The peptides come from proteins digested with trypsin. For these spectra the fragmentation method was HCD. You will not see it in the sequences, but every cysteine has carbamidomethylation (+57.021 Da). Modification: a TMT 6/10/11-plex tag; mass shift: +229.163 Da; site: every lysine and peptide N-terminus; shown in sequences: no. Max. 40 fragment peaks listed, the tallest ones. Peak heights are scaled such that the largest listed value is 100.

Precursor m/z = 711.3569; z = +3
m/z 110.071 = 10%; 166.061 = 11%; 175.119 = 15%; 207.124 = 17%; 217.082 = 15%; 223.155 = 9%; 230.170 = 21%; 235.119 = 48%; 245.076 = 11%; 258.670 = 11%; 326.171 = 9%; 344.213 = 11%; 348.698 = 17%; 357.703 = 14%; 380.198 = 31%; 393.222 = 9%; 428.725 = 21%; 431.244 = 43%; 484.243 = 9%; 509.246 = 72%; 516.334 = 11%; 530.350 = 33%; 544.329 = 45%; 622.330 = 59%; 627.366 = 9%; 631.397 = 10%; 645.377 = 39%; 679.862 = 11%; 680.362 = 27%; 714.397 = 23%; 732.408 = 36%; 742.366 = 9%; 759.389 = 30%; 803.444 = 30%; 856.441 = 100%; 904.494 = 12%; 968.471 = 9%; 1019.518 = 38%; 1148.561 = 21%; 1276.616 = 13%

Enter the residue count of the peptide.
17 residues.

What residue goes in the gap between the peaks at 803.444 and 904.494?
The gap amounts to 101.050; the matching residue is threonine (T) at residue mass 101.048.

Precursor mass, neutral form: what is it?
The expression (m/z − 1.00728) × 3 evaluates to 2131.049 Da.

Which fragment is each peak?
y1 = 175.119 | y4 = 509.246 | y5 = 622.330 | y6 = 759.389 | y6 2+ = 380.198 | y7 = 856.441 | y7 2+ = 428.725 | b1 = 344.213 | b2 = 431.244 | b3 = 544.329 | b4 = 645.377 | b5 = 732.408 | b6 = 803.444 | b7 = 904.494 | b8 = 1019.518 | b9 = 1148.561 | b10 = 1276.616 | y6-NH3 = 742.366 | y8-NH3 2+ = 484.243 | b4-H2O = 627.366 | b5-H2O = 714.397 | a3 = 516.334 | int PH-CO = 207.124 | int TD = 217.082 | int PH = 235.119 | int DE = 245.076 | immonium H = 110.071 | whole tag = 230.170

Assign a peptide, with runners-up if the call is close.
NSITSATDEQPHIGNYR, 99%

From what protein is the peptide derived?
Serine/threonine-protein kinase MARK1 (MARK1, Q9P0L2, Homo sapiens), residues 45 to 61; the same sequence is also encoded elsewhere (other genes: 1).

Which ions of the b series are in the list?
b1, b2, b3, b4, b5, b6, b7, b8, b9 and b10.